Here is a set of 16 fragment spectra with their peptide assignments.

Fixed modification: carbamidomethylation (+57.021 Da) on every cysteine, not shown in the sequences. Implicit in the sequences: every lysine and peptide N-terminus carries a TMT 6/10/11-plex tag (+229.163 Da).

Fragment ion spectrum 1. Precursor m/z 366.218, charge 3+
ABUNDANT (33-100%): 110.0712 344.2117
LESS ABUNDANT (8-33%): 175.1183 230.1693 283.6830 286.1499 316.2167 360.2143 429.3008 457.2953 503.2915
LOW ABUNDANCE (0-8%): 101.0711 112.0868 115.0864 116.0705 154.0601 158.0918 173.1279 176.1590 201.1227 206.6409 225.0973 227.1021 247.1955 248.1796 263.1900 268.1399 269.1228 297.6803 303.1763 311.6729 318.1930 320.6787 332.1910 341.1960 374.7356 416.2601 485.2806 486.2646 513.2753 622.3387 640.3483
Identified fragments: [(101.07, "immonium Q"), (110.07, "immonium H"), (112.09, "immonium R-17"), (158.09, "y1-17"), (173.13, "int. SL-28"), (175.12, "y1"), (201.12, "int. SL"), (225.10, "int. HS"), (230.17, "tag ion"), (286.15, "y2-17"), (297.68, "b3^2"), (303.18, "y2"), (311.67, "y5-18^2"), (316.22, "a1"), (320.68, "y5^2"), (332.19, "b4-18^2"), (341.20, "b4^2"), (344.21, "b1"), (360.21, "parent-18^3"), (416.26, "y3"), (429.30, "a2"), (457.30, "b2"), (485.28, "y4-18"), (486.26, "y4-17"), (503.29, "y4"), (622.34, "y5-18"), (640.35, "y5")]
Best hit: NIHSLQR - 99%
Modified residues: only the fixed ones; Explained intensity: 89%; Residues whose order the peaks leave open: none

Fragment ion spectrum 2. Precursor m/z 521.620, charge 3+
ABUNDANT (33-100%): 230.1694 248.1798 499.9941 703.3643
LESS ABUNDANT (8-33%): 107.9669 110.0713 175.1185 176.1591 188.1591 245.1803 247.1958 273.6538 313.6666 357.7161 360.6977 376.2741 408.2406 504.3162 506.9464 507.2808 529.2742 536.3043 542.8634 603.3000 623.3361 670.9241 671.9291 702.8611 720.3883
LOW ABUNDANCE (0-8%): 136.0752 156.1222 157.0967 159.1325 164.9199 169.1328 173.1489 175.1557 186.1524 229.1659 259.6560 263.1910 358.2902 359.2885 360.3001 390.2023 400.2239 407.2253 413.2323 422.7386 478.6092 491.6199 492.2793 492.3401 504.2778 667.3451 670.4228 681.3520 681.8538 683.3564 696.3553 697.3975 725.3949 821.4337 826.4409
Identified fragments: [(230.17, "tag ion"), (273.65, "b2^2"), (313.67, "b3-17^2"), (360.70, "y4^2"), (376.27, "y1"), (390.20, "b1"), (413.23, "b5-18^2"), (529.27, "b2-17"), (536.30, "y2"), (623.34, "y3"), (703.36, "y4-17"), (720.39, "y4"), (725.39, "b4-17"), (821.43, "y5"), (826.44, "b5-17")]
Best hit: CRPVTPSCK - 99%
Modified residues: only the fixed ones; Explained intensity: 38%; Residues whose order the peaks leave open: P3-V4

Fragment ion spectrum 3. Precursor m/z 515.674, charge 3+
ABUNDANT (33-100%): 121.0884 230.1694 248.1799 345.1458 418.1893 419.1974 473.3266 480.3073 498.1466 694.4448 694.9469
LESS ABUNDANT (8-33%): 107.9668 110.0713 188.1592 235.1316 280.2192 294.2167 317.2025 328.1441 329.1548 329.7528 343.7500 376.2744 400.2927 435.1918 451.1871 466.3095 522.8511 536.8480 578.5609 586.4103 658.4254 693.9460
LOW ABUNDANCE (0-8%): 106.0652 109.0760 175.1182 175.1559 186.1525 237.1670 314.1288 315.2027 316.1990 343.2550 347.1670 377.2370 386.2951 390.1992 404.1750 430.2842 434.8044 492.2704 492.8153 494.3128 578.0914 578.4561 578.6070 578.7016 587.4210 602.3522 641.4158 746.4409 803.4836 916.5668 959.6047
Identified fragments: [(230.17, "tag ion"), (237.17, "y2^2"), (294.22, "b1^2"), (343.75, "b2^2"), (376.27, "y1"), (400.29, "b3^2"), (473.33, "y2"), (480.31, "b4^2"), (536.85, "b5^2"), (586.41, "y3"), (587.42, "b1"), (746.44, "y4"), (959.60, "b4")]
Best hit: KVICIPK - 99%
Modified residues: only the fixed ones; Explained intensity: 35%; Residues whose order the peaks leave open: none

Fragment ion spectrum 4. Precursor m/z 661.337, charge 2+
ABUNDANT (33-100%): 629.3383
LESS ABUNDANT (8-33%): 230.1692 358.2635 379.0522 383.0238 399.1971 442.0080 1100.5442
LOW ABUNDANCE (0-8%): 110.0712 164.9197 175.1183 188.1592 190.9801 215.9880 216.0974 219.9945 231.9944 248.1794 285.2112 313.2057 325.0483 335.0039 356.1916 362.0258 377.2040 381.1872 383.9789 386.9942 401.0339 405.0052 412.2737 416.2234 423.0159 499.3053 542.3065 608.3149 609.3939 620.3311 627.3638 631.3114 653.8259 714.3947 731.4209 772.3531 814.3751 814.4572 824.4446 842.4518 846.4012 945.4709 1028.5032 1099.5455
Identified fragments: [(175.12, "y1"), (230.17, "tag ion"), (377.20, "b1"), (399.20, "y4-17"), (412.27, "b2-64"), (416.22, "y4"), (499.31, "b3-64"), (627.36, "b4-64"), (629.34, "parent-64^2"), (631.31, "y6"), (714.39, "b5-64"), (842.45, "b6-64"), (846.40, "y8"), (945.47, "y9")]
Best hit: M(+15.99)VSQSQPGSR - 90%
Modified residues: oxidation on M1; Explained intensity: 54%; Residues whose order the peaks leave open: S3-Q4, S5-Q6, P7-S9

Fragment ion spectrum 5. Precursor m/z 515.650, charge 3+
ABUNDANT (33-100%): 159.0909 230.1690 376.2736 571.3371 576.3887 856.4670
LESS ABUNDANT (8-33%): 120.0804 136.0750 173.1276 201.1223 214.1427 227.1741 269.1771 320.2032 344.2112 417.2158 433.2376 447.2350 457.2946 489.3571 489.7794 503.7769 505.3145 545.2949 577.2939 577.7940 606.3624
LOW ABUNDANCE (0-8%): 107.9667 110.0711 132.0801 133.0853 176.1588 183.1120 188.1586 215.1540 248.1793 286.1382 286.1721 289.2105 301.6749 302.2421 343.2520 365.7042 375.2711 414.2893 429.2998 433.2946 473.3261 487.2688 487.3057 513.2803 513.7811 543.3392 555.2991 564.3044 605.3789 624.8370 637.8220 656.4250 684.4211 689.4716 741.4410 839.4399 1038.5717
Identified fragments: [(173.13, "int. IS-28"), (183.11, "int. IS-18"), (201.12, "int. IS"), (230.17, "tag ion"), (286.14, "int. IGD"), (344.21, "b1"), (376.27, "y1"), (429.30, "a2"), (457.29, "b2"), (489.36, "y2"), (543.34, "a3"), (571.34, "b3"), (576.39, "y3"), (656.43, "a4"), (684.42, "b4"), (689.47, "y4"), (741.44, "b5"), (839.44, "b6-17"), (856.47, "b6"), (1038.57, "b8-18")]
Best hit: NINIGDISIK - 99%
Modified residues: only the fixed ones; Explained intensity: 56%; Residues whose order the peaks leave open: none

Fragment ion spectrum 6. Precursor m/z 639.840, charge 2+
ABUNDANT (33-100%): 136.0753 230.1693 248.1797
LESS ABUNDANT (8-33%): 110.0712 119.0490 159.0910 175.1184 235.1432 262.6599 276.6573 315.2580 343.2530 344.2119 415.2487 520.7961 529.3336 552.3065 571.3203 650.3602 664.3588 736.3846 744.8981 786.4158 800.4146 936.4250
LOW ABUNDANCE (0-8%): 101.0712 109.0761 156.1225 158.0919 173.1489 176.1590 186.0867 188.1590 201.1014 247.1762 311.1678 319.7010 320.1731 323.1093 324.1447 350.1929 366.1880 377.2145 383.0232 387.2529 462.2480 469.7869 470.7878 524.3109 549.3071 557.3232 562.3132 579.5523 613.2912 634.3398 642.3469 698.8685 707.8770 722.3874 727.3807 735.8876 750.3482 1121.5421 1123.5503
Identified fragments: [(110.07, "immonium H"), (136.08, "immonium Y"), (158.09, "y1-17"), (159.09, "immonium W"), (175.12, "y1"), (230.17, "tag ion"), (315.26, "a1"), (320.17, "y2-18"), (343.25, "b1"), (377.21, "b4^2"), (462.25, "b6-18^2"), (529.33, "b2"), (613.29, "y5"), (750.35, "y6"), (936.43, "y7")]
Best hit: IWHSSTYR - 98%
Modified residues: only the fixed ones; Explained intensity: 38%; Residues whose order the peaks leave open: S5-Y7

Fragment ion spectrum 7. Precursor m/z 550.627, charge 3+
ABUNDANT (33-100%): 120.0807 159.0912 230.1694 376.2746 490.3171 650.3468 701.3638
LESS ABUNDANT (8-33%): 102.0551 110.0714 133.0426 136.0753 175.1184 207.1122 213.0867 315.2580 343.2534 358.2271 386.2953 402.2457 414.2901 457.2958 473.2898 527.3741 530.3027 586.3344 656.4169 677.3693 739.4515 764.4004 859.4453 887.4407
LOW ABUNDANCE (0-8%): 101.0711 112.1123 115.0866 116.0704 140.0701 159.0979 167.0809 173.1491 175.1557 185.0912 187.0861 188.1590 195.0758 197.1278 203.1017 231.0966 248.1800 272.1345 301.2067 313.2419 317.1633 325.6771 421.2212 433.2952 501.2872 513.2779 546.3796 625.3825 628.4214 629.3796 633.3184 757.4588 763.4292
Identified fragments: [(102.06, "immonium E"), (133.04, "immonium C(cam)"), (159.09, "immonium W"), (230.17, "tag ion"), (315.26, "a1"), (317.16, "y3-17^2"), (325.68, "y3^2"), (343.25, "b1"), (376.27, "y1"), (457.30, "b2"), (473.29, "y2-17"), (490.32, "y2"), (586.33, "b3"), (633.32, "y3-17"), (650.35, "y3"), (701.36, "b4"), (763.43, "y4"), (859.45, "a5"), (887.44, "b5")]
Best hit: INEDWLCNK - 99%
Modified residues: only the fixed ones; Explained intensity: 60%; Residues whose order the peaks leave open: none

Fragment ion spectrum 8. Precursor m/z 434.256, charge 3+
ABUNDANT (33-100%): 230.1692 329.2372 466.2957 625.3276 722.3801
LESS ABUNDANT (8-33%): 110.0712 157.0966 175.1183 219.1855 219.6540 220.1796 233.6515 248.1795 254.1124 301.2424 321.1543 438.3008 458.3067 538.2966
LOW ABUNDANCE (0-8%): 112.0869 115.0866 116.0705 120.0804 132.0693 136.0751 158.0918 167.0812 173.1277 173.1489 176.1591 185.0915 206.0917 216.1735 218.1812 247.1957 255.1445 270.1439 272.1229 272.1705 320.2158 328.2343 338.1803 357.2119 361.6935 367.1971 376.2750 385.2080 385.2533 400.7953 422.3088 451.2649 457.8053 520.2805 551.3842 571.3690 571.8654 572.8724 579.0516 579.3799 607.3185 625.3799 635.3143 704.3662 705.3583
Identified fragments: [(110.07, "immonium H"), (112.09, "immonium R-17"), (136.08, "immonium Y"), (157.10, "int. PS-28"), (158.09, "y1-17"), (167.08, "int. PS-18"), (175.12, "y1"), (185.09, "int. PS"), (230.17, "tag ion"), (233.65, "b2^2"), (254.11, "int. PSS-18"), (272.12, "int. PSS"), (301.24, "a1"), (321.15, "y2-17"), (329.24, "b1"), (338.18, "y2"), (361.69, "y6^2"), (385.21, "int. LPSS"), (438.30, "a2"), (451.26, "y3"), (466.30, "b2"), (520.28, "y4-18"), (538.30, "y4"), (551.38, "a3"), (579.38, "b3"), (607.32, "y5-18"), (625.33, "y5"), (704.37, "y6-18"), (705.36, "y6-17"), (722.38, "y6")]
Best hit: VHLPSSIYR - 99%
Modified residues: only the fixed ones; Explained intensity: 75%; Residues whose order the peaks leave open: none

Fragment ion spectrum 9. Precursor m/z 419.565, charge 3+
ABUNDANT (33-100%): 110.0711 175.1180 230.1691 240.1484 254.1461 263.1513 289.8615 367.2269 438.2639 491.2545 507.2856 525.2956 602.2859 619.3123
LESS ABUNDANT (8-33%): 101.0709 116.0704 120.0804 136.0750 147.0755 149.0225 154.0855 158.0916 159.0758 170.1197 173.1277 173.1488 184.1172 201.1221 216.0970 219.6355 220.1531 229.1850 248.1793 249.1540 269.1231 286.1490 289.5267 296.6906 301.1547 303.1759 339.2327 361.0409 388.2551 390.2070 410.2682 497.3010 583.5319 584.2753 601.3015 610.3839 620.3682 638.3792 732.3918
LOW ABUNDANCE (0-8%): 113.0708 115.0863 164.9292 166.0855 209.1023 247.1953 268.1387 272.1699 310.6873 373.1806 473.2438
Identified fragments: [(101.07, "immonium Q"), (110.07, "immonium H"), (158.09, "y1-17"), (159.08, "int. AS"), (173.13, "int. SL-28"), (175.12, "y1"), (184.12, "b1^2"), (201.12, "int. SL"), (216.10, "int. SQ"), (219.64, "b2^2"), (230.17, "tag ion"), (254.15, "b3-18^2"), (263.15, "b3^2"), (286.15, "y2-17"), (301.15, "y5-18^2"), (303.18, "y2"), (310.69, "b4-18^2"), (339.23, "a1"), (367.23, "b1"), (373.18, "y3-17"), (390.21, "y3"), (410.27, "a2"), (438.26, "b2"), (473.24, "y4-18"), (491.25, "y4"), (497.30, "a3"), (507.29, "b3-18"), (525.30, "b3"), (601.30, "y5-18"), (602.29, "y5-17"), (610.38, "a4"), (619.31, "y5"), (620.37, "b4-18"), (638.38, "b4"), (732.39, "y6")]
Best hit: HASLQTSQR - 99%
Modified residues: only the fixed ones; Explained intensity: 72%; Residues whose order the peaks leave open: none

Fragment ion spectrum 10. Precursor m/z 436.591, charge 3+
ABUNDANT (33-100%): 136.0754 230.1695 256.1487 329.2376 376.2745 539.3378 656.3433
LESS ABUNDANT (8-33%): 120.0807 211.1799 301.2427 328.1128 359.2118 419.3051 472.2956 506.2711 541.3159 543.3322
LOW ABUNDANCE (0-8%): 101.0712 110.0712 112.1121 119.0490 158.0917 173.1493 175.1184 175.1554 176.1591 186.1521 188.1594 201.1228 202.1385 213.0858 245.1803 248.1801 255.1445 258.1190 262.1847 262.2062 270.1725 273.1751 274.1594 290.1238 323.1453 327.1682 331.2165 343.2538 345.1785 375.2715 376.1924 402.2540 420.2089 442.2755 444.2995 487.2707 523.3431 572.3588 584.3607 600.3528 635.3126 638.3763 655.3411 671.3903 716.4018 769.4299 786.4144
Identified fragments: [(136.08, "immonium Y"), (213.09, "int. PD"), (230.17, "tag ion"), (270.17, "y2^2"), (301.24, "a1"), (328.11, "int. PDD"), (329.24, "b1"), (376.27, "y1"), (539.34, "y2"), (541.32, "b3"), (656.34, "b4"), (769.43, "b5")]
Best hit: VPDDIYK - 95%
Modified residues: only the fixed ones; Explained intensity: 65%; Residues whose order the peaks leave open: P2-D3

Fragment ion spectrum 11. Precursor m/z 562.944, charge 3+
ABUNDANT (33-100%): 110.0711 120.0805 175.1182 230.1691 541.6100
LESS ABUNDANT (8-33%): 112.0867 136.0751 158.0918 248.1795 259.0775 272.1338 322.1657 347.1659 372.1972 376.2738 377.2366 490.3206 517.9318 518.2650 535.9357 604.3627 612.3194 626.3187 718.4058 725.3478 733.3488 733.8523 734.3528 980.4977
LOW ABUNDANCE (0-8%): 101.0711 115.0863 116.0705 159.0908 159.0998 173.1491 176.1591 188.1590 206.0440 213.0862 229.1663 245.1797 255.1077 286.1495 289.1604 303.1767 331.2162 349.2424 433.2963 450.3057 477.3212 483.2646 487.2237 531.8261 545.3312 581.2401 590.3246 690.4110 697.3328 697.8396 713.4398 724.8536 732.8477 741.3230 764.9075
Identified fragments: [(112.09, "immonium R-17"), (120.08, "immonium F"), (158.09, "y1-17"), (175.12, "y1"), (230.17, "tag ion"), (272.13, "y2-17"), (289.16, "y2"), (349.24, "a1"), (372.20, "y3-64"), (377.24, "b1"), (487.22, "y4-64"), (490.32, "b2"), (541.61, "parent-64^3"), (604.36, "b3"), (626.32, "b8^2"), (690.41, "a4"), (718.41, "b4"), (980.50, "b6")]
Best hit: FLNNFDRDM(+15.99)NR - 99%
Modified residues: oxidation on M9; Explained intensity: 52%; Residues whose order the peaks leave open: F5-D6, R7-D8

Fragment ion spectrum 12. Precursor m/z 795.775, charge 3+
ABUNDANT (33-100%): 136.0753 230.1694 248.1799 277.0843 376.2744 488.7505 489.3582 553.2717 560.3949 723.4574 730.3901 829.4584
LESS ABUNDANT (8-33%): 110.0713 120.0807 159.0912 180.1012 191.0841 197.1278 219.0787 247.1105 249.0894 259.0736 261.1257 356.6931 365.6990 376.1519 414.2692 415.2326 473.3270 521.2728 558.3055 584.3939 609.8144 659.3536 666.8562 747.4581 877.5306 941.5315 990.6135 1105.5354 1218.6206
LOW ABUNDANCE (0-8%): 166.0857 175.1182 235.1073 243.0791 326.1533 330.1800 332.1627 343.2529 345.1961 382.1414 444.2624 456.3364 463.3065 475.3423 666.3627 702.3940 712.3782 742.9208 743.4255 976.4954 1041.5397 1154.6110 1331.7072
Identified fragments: [(136.08, "immonium Y"), (191.08, "int. M(+15.99)A-28"), (219.08, "int. M(+15.99)A"), (230.17, "tag ion"), (235.11, "int. AY"), (247.11, "int. VM(+15.99)"), (249.09, "int. M(+15.99)E-28"), (259.07, "int. M(+15.99)E-18"), (261.13, "int. IM(+15.99)"), (277.08, "int. M(+15.99)E"), (332.16, "int. IM(+15.99)A"), (345.20, "b1"), (376.15, "int. VM(+15.99)E"), (376.27, "y1"), (382.14, "int. M(+15.99)AY"), (444.26, "b2"), (489.36, "y2"), (558.31, "b3"), (560.39, "y3"), (659.35, "b4"), (702.39, "a5"), (712.38, "b5-18"), (723.46, "y4"), (730.39, "b5"), (829.46, "b6"), (877.53, "y6-64"), (941.53, "y6"), (976.50, "b7"), (990.61, "y7-64"), (1041.54, "b8-64"), (1105.54, "b8"), (1218.62, "b9"), (1331.71, "b10")]
Best hit: DVNTAVM(+15.99)ELLIM(+15.99)AYALK - 99%
Modified residues: oxidation on M7 and oxidation on M12; Explained intensity: 63%; Residues whose order the peaks leave open: M12-A13

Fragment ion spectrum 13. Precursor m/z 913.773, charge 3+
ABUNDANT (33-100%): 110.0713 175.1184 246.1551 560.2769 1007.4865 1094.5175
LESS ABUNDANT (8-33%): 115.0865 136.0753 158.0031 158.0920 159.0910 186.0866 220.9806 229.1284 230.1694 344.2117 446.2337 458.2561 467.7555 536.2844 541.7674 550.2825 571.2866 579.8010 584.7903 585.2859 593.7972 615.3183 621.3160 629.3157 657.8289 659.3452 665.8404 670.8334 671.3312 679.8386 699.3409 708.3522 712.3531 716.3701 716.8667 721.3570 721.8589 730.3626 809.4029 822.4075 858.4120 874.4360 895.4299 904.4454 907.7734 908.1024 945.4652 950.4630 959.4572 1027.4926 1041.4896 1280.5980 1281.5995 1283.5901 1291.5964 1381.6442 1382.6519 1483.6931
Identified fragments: [(110.07, "immonium H"), (136.08, "immonium Y"), (158.09, "y1-17"), (159.09, "immonium W"), (175.12, "y1"), (186.09, "int. NA"), (229.13, "y2-17"), (230.17, "tag ion"), (246.16, "y2"), (344.21, "b1"), (446.23, "y4"), (458.26, "b2"), (541.77, "b7-17^2"), (550.28, "b7^2"), (560.28, "y6"), (584.79, "b8-18^2"), (585.29, "b8-17^2"), (593.80, "b8^2"), (621.32, "b3"), (629.32, "b9^2"), (659.35, "y7"), (670.83, "b10-18^2"), (671.33, "b10-17^2"), (679.84, "b10^2"), (721.36, "b11-18^2"), (721.86, "b11-18^2 iso1"), (730.36, "b11^2"), (822.41, "y8"), (858.41, "b13-17^2"), (874.44, "b5-17"), (895.43, "b14^2"), (907.77, "parent-18^3"), (908.10, "parent-17^3"), (945.47, "b6-17"), (950.46, "y9"), (959.46, "b15^2"), (1007.49, "y10"), (1094.52, "y11"), (1280.60, "y12"), (1281.60, "y12 iso1"), (1381.64, "y13"), (1382.65, "y13 iso1")]
Best hit: NNYRNAHSATTWSGQYVGGAEAR - 99%
Modified residues: only the fixed ones; Explained intensity: 79%; Residues whose order the peaks leave open: R4-H7, A20-E21

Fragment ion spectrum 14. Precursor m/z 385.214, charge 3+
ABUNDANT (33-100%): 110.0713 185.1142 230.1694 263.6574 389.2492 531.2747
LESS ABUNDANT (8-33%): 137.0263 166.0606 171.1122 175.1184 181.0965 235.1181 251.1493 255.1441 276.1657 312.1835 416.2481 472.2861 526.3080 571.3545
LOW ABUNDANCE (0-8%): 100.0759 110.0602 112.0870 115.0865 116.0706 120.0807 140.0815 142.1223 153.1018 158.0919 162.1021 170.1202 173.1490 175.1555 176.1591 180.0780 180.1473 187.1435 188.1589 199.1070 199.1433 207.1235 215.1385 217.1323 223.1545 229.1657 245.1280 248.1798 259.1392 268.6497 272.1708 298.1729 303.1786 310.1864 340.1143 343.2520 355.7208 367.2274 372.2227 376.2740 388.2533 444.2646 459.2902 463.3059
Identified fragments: [(110.07, "immonium H"), (112.09, "immonium R-17"), (158.09, "y1-17"), (175.12, "y1"), (187.14, "int. LT-28"), (207.12, "int. PH-28"), (215.14, "int. LT"), (223.15, "int. HL-28"), (230.17, "tag ion"), (235.12, "int. PH"), (251.15, "int. HL"), (255.14, "y4-17^2"), (259.14, "y2-17"), (263.66, "y4^2"), (276.17, "y2"), (303.18, "y5-18^2"), (312.18, "y5^2"), (372.22, "y3-17"), (388.25, "a1"), (389.25, "y3"), (416.25, "b1"), (526.31, "y4"), (531.27, "b2")]
Best hit: WDPHLTR - 99%
Modified residues: only the fixed ones; Explained intensity: 57%; Residues whose order the peaks leave open: none

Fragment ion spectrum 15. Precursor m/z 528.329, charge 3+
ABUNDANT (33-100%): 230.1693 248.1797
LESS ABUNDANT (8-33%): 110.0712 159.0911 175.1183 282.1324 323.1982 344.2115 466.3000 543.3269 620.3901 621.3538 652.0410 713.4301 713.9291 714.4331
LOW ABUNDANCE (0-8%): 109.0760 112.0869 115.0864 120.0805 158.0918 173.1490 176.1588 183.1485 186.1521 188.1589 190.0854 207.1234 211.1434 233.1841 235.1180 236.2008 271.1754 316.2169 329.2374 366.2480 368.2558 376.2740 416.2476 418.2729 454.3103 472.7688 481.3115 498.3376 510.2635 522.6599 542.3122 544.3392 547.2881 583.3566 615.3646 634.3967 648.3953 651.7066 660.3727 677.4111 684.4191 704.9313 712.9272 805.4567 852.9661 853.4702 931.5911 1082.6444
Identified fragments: [(112.09, "immonium R-17"), (158.09, "y1-17"), (159.09, "immonium W"), (175.12, "y1"), (230.17, "tag ion"), (271.18, "y2-17"), (316.22, "a1"), (344.21, "b1"), (481.31, "y4-17"), (498.34, "y4"), (522.66, "parent-17^3"), (542.31, "b3"), (543.33, "b5^2"), (620.39, "y8^2"), (648.40, "b7^2"), (704.93, "b8^2")]
Best hit: NPTWKPLIR - 95%
Modified residues: only the fixed ones; Explained intensity: 35%; Residues whose order the peaks leave open: P2-T3, W4-K5, P6-L7

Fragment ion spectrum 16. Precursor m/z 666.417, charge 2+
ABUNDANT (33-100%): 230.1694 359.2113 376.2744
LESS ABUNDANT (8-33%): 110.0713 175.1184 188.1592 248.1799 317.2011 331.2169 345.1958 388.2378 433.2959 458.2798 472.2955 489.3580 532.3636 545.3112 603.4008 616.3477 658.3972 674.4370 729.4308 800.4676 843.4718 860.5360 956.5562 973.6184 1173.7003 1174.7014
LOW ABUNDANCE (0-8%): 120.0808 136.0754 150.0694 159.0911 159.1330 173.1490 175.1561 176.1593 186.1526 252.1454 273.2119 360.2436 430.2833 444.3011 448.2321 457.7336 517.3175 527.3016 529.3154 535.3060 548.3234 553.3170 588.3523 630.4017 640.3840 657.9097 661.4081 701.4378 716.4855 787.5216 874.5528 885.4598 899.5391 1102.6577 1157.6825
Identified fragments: [(230.17, "tag ion"), (317.20, "a1"), (345.20, "b1"), (376.27, "y1"), (430.28, "a2"), (433.30, "y2"), (458.28, "b2"), (517.32, "a3"), (527.30, "b3-18"), (532.36, "y3"), (545.31, "b3"), (603.40, "y4"), (630.40, "a4"), (640.38, "b4-18"), (657.91, "parent-17^2"), (658.40, "b4"), (674.44, "y5"), (701.44, "a5"), (729.43, "b5"), (787.52, "y6"), (800.47, "b6"), (874.55, "y7"), (899.54, "b7"), (956.56, "b8")]
Best hit: DLSIAAVGK - 99%
Modified residues: only the fixed ones; Explained intensity: 53%; Residues whose order the peaks leave open: none

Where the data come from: In terms of species, the sample is from Mus musculus. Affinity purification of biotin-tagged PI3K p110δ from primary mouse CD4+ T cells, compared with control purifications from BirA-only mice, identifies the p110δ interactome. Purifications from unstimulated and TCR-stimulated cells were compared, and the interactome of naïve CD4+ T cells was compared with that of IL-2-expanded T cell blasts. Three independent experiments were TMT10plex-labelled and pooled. Recorded for this sample: material: CD4+ T cell blasts; extract: streptavidin affinity purification; mixed: p110δ-AviTag vs control pull-down, unstimulated vs TCR-stimulated. Digestion enzyme: trypsin. Acquisition: HCD on Q Exactive Plus.